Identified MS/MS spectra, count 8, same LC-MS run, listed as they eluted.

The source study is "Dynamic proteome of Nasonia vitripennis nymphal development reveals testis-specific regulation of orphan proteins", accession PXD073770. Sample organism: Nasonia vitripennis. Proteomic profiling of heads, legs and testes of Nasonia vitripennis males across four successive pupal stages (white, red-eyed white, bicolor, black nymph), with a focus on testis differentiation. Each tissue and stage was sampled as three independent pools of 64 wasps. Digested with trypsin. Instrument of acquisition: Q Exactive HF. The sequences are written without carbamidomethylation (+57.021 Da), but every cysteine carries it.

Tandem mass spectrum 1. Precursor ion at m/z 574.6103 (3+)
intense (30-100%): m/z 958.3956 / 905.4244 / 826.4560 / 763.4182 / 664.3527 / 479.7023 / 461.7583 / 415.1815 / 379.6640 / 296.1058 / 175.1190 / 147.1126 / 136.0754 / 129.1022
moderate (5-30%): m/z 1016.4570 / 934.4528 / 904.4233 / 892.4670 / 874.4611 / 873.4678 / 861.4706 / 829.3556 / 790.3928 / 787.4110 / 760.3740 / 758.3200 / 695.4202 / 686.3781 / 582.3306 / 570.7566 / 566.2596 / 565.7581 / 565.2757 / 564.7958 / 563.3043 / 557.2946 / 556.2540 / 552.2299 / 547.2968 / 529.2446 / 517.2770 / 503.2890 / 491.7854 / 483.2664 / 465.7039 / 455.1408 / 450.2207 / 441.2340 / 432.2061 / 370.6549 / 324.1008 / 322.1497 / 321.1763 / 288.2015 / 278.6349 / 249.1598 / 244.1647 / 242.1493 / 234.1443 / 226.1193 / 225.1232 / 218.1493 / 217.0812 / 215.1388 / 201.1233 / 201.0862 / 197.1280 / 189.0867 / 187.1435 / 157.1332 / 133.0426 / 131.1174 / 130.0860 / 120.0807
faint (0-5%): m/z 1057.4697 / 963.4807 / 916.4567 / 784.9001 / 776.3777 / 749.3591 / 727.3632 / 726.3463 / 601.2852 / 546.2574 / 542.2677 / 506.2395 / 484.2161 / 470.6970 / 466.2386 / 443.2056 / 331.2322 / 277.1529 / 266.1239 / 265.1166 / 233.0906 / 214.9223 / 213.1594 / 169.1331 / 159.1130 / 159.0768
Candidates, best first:
1) RFHDSDAEVTIESSK selected as M+1 (0.99)
Molecular formula: C72H113N21O28
Explained intensity: 52%
Order taken from the database: R1-H3
Fragment ions: {"120.0807": "immonium F", "129.1022": "y1-H2O", "130.0860": "y1-NH3", "147.1126": "y1", "187.1435": "internal TI-CO", "189.0867": "internal ES-CO", "197.1280": "internal TI-H2O", "201.0862": "internal AE", "201.1233": "internal VT", "215.1388": "internal TI", "217.0812": "internal ES", "234.1443": "y2", "278.6349": "b4²⁺", "321.1763": "y3", "322.1497": "b5²⁺", "370.6549": "b6-H2O²⁺", "379.6640": "b6²⁺", "415.1815": "b7²⁺", "432.2061": "y4-H2O", "441.2340": "b3", "450.2207": "y4", "470.6970": "b8-H2O²⁺", "479.7023": "b8²⁺", "529.2446": "b9²⁺", "556.2540": "b4", "563.3043": "y5", "570.7566": "b10-H2O²⁺", "664.3527": "y6", "758.3200": "b6", "763.4182": "y7", "829.3556": "b7", "874.4611": "y8-H2O", "892.4670": "y8", "958.3956": "b8", "1057.4697": "b9"}

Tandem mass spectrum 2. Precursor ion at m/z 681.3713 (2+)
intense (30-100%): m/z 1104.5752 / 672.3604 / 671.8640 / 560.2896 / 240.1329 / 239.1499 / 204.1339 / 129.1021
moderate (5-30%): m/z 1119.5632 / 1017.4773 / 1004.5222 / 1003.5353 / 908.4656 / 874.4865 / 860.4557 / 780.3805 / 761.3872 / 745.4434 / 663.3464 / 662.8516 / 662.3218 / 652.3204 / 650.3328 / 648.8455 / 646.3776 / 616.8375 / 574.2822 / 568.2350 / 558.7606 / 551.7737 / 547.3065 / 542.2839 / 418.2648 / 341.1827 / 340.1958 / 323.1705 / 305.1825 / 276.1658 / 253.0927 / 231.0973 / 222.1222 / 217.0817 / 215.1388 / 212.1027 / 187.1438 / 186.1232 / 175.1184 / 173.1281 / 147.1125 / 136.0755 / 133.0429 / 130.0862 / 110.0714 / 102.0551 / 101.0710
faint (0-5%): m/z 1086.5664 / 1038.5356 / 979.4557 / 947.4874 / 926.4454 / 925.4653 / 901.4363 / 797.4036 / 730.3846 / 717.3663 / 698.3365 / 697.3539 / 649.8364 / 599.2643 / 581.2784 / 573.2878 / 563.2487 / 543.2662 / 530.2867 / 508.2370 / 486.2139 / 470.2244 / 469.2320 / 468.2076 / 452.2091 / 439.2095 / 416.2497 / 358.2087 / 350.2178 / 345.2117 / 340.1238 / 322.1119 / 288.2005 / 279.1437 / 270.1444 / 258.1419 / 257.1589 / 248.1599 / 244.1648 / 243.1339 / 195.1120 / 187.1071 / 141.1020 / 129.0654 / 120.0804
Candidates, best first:
1) QKTEEVVELTGK selected as M+1 (0.99)
Molecular formula: C58H101N15O22
Explained intensity: 60%
Protein's organism: Nasonia vitripennis
Order taken from the database: none
Fragment ions: {"101.0710": "a1", "102.0551": "immonium E", "129.1021": "y1-H2O", "130.0862": "y1-NH3", "147.1125": "y1", "186.1232": "y2-H2O", "187.1071": "y2-NH3", "187.1438": "internal LT-CO", "204.1339": "y2", "215.1388": "internal LT", "231.0973": "internal TE", "239.1499": "b2-H2O", "240.1329": "b2-NH3", "243.1339": "internal EL", "257.1589": "b2", "305.1825": "y3", "340.1958": "b3-H2O", "341.1827": "b3-NH3", "358.2087": "b3", "418.2648": "y4", "470.2244": "b4-NH3", "530.2867": "y5-NH3", "547.3065": "y5", "599.2643": "b5-NH3", "616.8375": "y11²⁺", "646.3776": "y6", "671.8640": "p-H2O²⁺", "672.3604": "p-NH3²⁺", "697.3539": "b6-H2O", "698.3365": "b6-NH3", "745.4434": "y7", "797.4036": "b7-NH3", "874.4865": "y8", "925.4653": "b8-H2O", "926.4454": "b8-NH3", "1003.5353": "y9", "1038.5356": "b9-H2O", "1086.5664": "y10-H2O", "1104.5752": "y10"}

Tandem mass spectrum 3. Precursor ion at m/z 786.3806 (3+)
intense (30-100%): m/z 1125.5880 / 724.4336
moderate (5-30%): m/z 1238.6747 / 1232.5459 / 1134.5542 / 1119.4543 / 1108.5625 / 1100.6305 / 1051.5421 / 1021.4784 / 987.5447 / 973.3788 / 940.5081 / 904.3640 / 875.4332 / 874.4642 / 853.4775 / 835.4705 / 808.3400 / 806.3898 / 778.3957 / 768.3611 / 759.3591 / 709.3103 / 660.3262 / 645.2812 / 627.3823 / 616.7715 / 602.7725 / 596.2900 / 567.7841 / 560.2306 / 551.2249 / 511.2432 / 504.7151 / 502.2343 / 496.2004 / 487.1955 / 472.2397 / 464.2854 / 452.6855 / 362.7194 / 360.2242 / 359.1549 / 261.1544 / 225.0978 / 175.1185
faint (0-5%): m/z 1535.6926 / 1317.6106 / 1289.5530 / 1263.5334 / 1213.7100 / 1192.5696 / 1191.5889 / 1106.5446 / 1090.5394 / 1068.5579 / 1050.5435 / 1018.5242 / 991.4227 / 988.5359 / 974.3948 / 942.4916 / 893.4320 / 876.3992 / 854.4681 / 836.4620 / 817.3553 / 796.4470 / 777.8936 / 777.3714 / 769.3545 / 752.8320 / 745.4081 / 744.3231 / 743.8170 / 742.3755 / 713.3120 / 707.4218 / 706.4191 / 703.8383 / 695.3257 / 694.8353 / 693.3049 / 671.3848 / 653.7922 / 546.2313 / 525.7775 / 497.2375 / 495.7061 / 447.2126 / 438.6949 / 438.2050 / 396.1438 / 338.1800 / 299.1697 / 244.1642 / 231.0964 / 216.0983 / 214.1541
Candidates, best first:
1) SHS(+79.97)RENLSQIGQSEPPGLVNK (0.95)
Molecular formula: C95H158N31O37P
Explained intensity: 70%
Order taken from the database: S1-H2, S3-N6, P16-L18, N20-K21
Fragment ions: {"216.0983": "internal SQ", "225.0978": "b2", "261.1544": "y2", "299.1697": "internal QIG", "360.2242": "y3", "362.7194": "y7²⁺", "396.1438": "b6²⁺", "447.2126": "b8-H3PO4²⁺", "452.6855": "b7²⁺", "464.2854": "internal PPGLV", "487.1955": "b8-H2O²⁺", "496.2004": "b8²⁺", "511.2432": "b9-H3PO4²⁺", "525.7775": "y10-H2O²⁺", "551.2249": "b9-H2O²⁺", "560.2306": "b9²⁺", "567.7841": "b10-H3PO4²⁺", "596.2900": "b11-H3PO4²⁺", "616.7715": "b10²⁺", "627.3823": "y6", "645.2812": "b11²⁺", "660.3262": "b12-H3PO4²⁺", "693.3049": "b6-H3PO4", "703.8383": "b13-H3PO4²⁺", "709.3103": "b12²⁺", "724.4336": "y7", "743.8170": "b13-H2O²⁺", "744.3231": "b13-NH3²⁺", "752.8320": "b13²⁺", "768.3611": "b14-H3PO4²⁺", "806.3898": "b7-H3PO4", "808.3400": "b14-H2O²⁺", "817.3553": "b14²⁺", "835.4705": "y8-H2O", "853.4775": "y8", "893.4320": "b8-H3PO4", "904.3640": "b7", "940.5081": "y9", "973.3788": "b8-H2O", "1021.4784": "b9-H3PO4", "1050.5435": "y10-H2O", "1051.5421": "y10-NH3", "1068.5579": "y10", "1108.5625": "y11-NH3", "1119.4543": "b9", "1125.5880": "y11", "1134.5542": "b10-H3PO4", "1191.5889": "b11-H3PO4", "1232.5459": "b10", "1238.6747": "y12", "1289.5530": "b11"}

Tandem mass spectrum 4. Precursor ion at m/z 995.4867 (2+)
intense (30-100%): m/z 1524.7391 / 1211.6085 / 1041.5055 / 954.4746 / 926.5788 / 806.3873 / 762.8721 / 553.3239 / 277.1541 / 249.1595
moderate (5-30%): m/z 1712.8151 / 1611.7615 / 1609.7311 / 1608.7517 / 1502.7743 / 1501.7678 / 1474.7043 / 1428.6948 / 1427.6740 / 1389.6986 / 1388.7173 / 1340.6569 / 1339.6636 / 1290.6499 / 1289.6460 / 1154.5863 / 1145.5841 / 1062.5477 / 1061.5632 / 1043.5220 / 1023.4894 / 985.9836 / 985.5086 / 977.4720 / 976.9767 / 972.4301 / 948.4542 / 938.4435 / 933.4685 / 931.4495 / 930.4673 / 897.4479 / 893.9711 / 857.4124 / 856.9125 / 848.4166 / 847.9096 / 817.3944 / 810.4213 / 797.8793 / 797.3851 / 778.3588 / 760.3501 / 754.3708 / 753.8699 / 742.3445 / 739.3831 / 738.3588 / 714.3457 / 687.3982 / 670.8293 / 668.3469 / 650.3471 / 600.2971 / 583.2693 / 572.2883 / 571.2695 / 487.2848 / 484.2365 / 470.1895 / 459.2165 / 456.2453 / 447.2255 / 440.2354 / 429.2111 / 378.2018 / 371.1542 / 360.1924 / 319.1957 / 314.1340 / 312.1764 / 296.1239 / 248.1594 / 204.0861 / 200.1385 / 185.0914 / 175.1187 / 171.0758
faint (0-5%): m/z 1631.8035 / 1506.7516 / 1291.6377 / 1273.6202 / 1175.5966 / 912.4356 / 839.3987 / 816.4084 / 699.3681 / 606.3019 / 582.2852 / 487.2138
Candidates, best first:
1) LYTSPSEGLSGSAADIQHR selected as M+1 (0.99)
Molecular formula: C84H133N25O31
Explained intensity: 70%
Order taken from the database: none
Fragment ions: {"175.1187": "y1", "185.0914": "internal SP", "249.1595": "a2", "277.1541": "b2", "296.1239": "internal PSE-H2O", "312.1764": "y2", "314.1340": "internal PSE", "360.1924": "b3-H2O", "371.1542": "internal PSEG", "378.2018": "b3", "440.2354": "y3", "447.2255": "b4-H2O", "484.2365": "internal PSEGL", "553.3239": "y4", "571.2695": "internal PSEGLS", "668.3469": "y5", "670.8293": "y13²⁺", "714.3457": "y14²⁺", "739.3831": "y6", "753.8699": "y15-H2O²⁺", "754.3708": "y15-H2O²⁺ isotope", "760.3501": "b7-H2O", "762.8721": "y15²⁺", "778.3588": "b7", "797.3851": "y16-H2O²⁺", "797.8793": "y16-NH3²⁺", "806.3873": "y16²⁺", "810.4213": "y7", "847.9096": "y17-H2O²⁺", "848.4166": "y17-H2O²⁺ isotope", "856.9125": "y17²⁺", "857.4124": "y17²⁺ isotope", "897.4479": "y8", "938.4435": "y18²⁺", "954.4746": "y9", "985.9836": "p-H2O²⁺", "1023.4894": "y10-H2O", "1041.5055": "y10", "1154.5863": "y11", "1211.6085": "y12", "1340.6569": "y13", "1427.6740": "y14", "1524.7391": "y15", "1611.7615": "y16", "1712.8151": "y17"}

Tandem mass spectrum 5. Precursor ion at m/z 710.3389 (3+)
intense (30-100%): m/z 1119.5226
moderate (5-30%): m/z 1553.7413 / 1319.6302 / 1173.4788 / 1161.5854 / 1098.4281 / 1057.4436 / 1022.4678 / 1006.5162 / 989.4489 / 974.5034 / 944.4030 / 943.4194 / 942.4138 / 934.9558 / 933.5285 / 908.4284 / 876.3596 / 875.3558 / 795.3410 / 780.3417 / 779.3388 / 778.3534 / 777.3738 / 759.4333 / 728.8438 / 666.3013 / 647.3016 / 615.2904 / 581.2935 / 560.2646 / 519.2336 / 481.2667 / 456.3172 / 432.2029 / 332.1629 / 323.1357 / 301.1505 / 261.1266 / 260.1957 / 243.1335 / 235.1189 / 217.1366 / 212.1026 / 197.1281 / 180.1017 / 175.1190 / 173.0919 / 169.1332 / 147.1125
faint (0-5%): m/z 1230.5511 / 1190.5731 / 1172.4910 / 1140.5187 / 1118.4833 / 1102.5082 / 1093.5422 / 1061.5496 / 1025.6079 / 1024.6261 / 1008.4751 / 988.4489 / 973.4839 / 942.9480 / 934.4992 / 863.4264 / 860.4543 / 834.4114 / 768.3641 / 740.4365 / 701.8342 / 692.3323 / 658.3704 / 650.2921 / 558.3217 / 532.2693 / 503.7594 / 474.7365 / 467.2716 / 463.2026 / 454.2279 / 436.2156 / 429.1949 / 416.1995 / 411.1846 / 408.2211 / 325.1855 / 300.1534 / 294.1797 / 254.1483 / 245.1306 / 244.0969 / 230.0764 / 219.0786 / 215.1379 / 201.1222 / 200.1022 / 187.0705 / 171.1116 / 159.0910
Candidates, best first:
1) LM(+15.99)AMIPHEESNTTSDPVIK (0.90)
Molecular formula: C90H149N23O32S2
Explained intensity: 20%
Protein's organism: Nasonia vitripennis
Order taken from the database: N11-T12, S14-D15, P16-V17
Fragment ions: {"147.1125": "y1", "197.1281": "b2-CH4SO", "260.1957": "y2", "261.1266": "b2", "332.1629": "b3", "456.3172": "y4", "463.2026": "b4", "658.3704": "y6", "728.8438": "y13²⁺", "759.4333": "y7", "768.3641": "y14-H2O²⁺", "777.3738": "y14²⁺", "934.9558": "y17²⁺", "974.5034": "y9", "1008.4751": "y18²⁺", "1061.5496": "y10", "1190.5731": "y11", "1319.6302": "y12", "1553.7413": "y14"}

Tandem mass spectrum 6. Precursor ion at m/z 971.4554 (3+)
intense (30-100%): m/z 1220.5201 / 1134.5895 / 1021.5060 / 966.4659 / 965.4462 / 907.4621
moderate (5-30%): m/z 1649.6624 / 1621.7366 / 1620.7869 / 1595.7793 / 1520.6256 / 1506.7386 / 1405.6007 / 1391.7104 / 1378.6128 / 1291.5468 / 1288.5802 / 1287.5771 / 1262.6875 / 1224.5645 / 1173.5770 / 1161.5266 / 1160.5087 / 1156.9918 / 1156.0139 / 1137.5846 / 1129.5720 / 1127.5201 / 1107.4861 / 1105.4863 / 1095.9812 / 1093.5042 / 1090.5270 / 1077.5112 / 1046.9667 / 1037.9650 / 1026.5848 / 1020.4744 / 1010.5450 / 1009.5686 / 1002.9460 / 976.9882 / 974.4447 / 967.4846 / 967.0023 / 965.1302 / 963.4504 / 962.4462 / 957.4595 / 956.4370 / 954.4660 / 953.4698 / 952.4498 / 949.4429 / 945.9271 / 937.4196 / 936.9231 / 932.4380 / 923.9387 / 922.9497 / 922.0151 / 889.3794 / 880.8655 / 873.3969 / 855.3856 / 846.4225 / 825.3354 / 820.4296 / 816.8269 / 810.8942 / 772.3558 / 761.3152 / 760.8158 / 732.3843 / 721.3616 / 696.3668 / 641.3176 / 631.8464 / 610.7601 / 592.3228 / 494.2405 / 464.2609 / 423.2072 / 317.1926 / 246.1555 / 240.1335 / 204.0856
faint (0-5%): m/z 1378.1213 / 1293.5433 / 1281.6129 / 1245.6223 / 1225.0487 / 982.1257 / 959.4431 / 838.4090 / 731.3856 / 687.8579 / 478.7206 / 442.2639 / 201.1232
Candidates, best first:
1) RHEAFMTTMDANDEKINSVEQFAAR selected as M+1 (0.99)
Molecular formula: C122H191N37O42S2
Explained intensity: 71%
Order taken from the database: H2-E3, A24-R25
Fragment ions: {"246.1555": "y2", "317.1926": "y3", "423.2072": "b3", "464.2609": "y4", "478.7206": "b8-H2O²⁺", "494.2405": "b4", "592.3228": "y5", "610.7601": "b10²⁺", "631.8464": "y11²⁺", "641.3176": "b5", "687.8579": "y12-NH3²⁺", "696.3668": "y12²⁺", "721.3616": "y6", "760.8158": "b13²⁺", "761.3152": "b13²⁺ isotope", "772.3558": "b6", "810.8942": "y14²⁺", "816.8269": "b14-NH3²⁺", "820.4296": "y7", "825.3354": "b14²⁺", "846.4225": "y15²⁺", "855.3856": "b7-H2O", "873.3969": "b7", "880.8655": "b15-NH3²⁺", "889.3794": "b15²⁺", "907.4621": "y8", "936.9231": "b16-H2O²⁺", "937.4196": "b16-NH3²⁺", "945.9271": "b16²⁺", "956.4370": "b8-H2O", "965.1302": "p-H2O³⁺", "965.4462": "p-NH3³⁺", "974.4447": "b8", "1002.9460": "b17²⁺", "1021.5060": "y9", "1037.9650": "b18-NH3²⁺", "1095.9812": "b19²⁺", "1105.4863": "b9", "1127.5201": "y20-NH3²⁺", "1134.5895": "y10", "1160.5087": "b20²⁺", "1220.5201": "b10", "1224.5645": "b21²⁺", "1262.6875": "y11", "1291.5468": "b11", "1378.1213": "y24²⁺", "1378.6128": "y24²⁺ isotope", "1391.7104": "y12", "1405.6007": "b12", "1506.7386": "y13", "1520.6256": "b13", "1620.7869": "y14", "1649.6624": "b14"}

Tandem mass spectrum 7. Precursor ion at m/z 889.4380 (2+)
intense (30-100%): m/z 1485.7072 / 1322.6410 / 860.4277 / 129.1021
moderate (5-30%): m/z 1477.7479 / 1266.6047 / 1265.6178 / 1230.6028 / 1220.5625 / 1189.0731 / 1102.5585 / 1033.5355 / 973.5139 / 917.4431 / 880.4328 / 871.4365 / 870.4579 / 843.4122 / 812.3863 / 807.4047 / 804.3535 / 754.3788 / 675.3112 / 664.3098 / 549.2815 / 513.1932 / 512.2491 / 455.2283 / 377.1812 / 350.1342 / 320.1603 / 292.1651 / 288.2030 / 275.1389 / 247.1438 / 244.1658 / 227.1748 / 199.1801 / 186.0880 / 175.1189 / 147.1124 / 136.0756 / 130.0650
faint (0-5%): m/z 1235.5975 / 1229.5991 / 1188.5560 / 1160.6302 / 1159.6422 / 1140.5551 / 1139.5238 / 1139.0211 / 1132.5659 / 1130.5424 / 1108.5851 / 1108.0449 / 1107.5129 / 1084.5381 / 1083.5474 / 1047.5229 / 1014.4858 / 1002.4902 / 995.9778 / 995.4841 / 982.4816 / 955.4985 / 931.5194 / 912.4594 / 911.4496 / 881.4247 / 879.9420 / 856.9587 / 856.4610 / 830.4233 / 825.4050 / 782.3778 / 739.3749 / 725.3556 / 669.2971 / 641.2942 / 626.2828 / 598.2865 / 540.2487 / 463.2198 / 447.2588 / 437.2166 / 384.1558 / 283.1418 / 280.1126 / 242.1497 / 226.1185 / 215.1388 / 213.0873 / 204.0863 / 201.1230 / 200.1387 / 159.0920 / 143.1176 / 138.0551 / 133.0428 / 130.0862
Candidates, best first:
1) YKYGYEIPVDTLCR selected as M+1 (0.98)
Molecular formula: C81H121N19O24S
Explained intensity: 54%
Protein's organism: Nasonia vitripennis
Order taken from the database: T11-C13
Fragment ions: {"133.0428": "immonium C(cam)", "136.0756": "immonium Y", "175.1189": "y1", "215.1388": "internal TL", "275.1389": "b2-NH3", "292.1651": "b2", "350.1342": "internal GYE", "384.1558": "internal YGY", "437.2166": "b3-H2O", "455.2283": "b3", "463.2198": "internal GYEI", "512.2491": "b4", "549.2815": "y4", "664.3098": "y5", "675.3112": "b5", "804.3535": "b6", "807.4047": "y13²⁺", "843.4122": "y7-NH3", "860.4277": "y7", "880.4328": "p-NH3²⁺", "917.4431": "b7", "955.4985": "y8-H2O", "973.5139": "y8", "1014.4858": "b8", "1084.5381": "y9-H2O", "1102.5585": "y9", "1265.6178": "y10", "1322.6410": "y11", "1485.7072": "y12"}

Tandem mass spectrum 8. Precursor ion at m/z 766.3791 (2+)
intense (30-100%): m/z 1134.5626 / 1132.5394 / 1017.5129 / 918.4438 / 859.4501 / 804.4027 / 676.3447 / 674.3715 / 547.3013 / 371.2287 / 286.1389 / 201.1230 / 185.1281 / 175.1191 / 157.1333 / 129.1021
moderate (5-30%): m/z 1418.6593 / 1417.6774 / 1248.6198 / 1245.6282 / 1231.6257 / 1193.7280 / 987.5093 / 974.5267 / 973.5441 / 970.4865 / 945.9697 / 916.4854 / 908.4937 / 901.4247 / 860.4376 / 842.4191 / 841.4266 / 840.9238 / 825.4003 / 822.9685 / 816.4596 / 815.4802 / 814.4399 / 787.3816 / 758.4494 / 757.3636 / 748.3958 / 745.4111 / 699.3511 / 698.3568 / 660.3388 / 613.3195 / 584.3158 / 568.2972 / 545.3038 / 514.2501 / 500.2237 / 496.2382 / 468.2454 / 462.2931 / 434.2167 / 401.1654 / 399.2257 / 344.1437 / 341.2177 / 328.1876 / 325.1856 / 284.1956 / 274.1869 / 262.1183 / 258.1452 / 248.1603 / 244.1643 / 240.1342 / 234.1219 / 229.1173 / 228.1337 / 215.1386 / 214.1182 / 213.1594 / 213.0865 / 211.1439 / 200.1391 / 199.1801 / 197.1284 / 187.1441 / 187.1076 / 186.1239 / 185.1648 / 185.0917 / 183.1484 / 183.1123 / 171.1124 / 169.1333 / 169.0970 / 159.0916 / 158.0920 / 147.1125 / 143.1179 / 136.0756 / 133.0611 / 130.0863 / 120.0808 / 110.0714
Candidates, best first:
1) IGDIDVNQELCVR selected as M+1 (0.99)
Molecular formula: C63H107N19O23S
Explained intensity: 43%
Protein's organism: Nasonia vitripennis
Order taken from the database: none
Fragment ions: {"143.1179": "a2", "158.0920": "y1-NH3", "171.1124": "b2", "175.1191": "y1", "258.1452": "a3", "274.1869": "y2", "286.1389": "b3", "328.1876": "internal IDV", "344.1437": "internal DID", "371.2287": "a4", "399.2257": "b4", "401.1654": "internal GDID", "434.2167": "y3", "496.2382": "b5-H2O", "514.2501": "b5", "547.3013": "y4", "613.3195": "b6", "676.3447": "y5", "757.3636": "p-NH3²⁺", "787.3816": "y6-NH3", "804.4027": "y6", "901.4247": "y7-NH3", "918.4438": "y7", "1017.5129": "y8", "1132.5394": "y9", "1245.6282": "y10", "1417.6774": "y12"}